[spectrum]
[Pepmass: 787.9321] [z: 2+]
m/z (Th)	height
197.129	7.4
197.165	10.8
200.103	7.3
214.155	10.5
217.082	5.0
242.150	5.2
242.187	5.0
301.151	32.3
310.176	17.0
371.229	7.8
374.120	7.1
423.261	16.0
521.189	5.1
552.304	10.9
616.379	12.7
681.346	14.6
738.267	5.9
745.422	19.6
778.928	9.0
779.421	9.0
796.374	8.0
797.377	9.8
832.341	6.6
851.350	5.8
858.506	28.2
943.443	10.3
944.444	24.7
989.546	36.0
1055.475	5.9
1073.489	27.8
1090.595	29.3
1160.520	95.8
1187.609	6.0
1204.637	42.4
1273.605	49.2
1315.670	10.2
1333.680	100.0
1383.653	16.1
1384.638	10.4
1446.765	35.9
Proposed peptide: KIENTMLENITLR
Chance of being right: 0.99
Modified residues: none
Error: -0.1 ppm
Matched intensity: 45%
Bonds covered: 8 of 12
Protein match: DNA-directed RNA polymerase II subunit RPB1 (RPO21, P04050)
Protein positions: 1262-1274
Organism: Saccharomyces cerevisiae
Measured neutral mass: 1573.850 Da
Order not shown by the fragments: N9-R13
Fragment matches: [(616.379, "y5"), (745.422, "y6 +E"), (858.506, "y7 +L"), (989.546, "y8 +M"), (1090.595, "y9 +T"), (1204.637, "y10 +N"), (1333.680, "y11 +E"), (1446.765, "y12 +I"), (242.187, "b2 +KI"), (371.229, "b3 +E"), (1187.609, "y10-NH3"), (1315.670, "y11-H2O"), (778.928, "precursor-H2O²⁺"), (779.421, "precursor-NH3²⁺")]

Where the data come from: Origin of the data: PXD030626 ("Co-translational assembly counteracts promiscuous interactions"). Organism: Saccharomyces cerevisiae. The study asks whether structural motifs in yeast nucleoporins drive co-translational assembly of nuclear pore subcomplexes. Quantitative mass spectrometry of StrepII-tagged Nsp1 pull-downs compared complex composition between Nup57 wild-type and Nup57 mutant strains (alpha-beta domain deletion and CCS1 chimeras with Nup82). The sample: material: affinity pull-down eluate. For digestion, trypsin was used. Tandem mass spectra were obtained on Orbitrap Fusion Lumos. Fragment m/z values are singly charged equivalents where a charge could be assigned, and as recorded otherwise.